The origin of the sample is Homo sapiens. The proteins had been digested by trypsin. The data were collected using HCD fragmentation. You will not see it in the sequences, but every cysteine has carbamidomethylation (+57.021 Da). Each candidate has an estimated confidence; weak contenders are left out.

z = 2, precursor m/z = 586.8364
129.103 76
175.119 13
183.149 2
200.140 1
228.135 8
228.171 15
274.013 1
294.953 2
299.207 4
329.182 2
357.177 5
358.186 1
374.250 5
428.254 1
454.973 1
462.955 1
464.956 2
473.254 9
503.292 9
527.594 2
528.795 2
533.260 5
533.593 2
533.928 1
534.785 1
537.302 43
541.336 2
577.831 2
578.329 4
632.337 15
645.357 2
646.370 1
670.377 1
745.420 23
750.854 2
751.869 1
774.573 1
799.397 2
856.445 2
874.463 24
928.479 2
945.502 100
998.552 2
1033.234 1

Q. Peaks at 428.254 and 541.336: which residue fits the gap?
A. Delta = 113.082; match: leucine or isoleucine (L/I) (residue mass 113.084).

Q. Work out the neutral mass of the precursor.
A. 1171.658 Da, obtained as 2 × (m/z − 1.00728).

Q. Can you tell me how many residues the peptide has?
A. Length: 10 residues.

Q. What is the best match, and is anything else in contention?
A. VKAELEEAKR
Posterior probability: 0.99

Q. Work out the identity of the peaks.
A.
- y1, 175.12
- int(KA), 200.14
- b2, 228.17
- b3, 299.21
- int(KAE), 329.18
- y3, 374.25
- b4, 428.25
- y8²⁺, 473.25
- y4, 503.29
- y9²⁺, 537.30
- b5, 541.34
- p-H2O²⁺, 577.83
- y5, 632.34
- b6, 670.38
- y6, 745.42
- y7-H2O, 856.45
- y7, 874.46
- y8-NH3, 928.48
- y8, 945.50
- b9, 998.55

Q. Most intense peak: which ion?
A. Ion: y8. m/z: 945.502. Corresponds to the last 8 residues (AELEEAKR), charge 1+.

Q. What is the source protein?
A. Testis-specific protein TEX28 (TEX28, O15482), residues 205 to 214.

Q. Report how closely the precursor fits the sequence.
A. Calc. m/z 586.8353, error +1.8 ppm.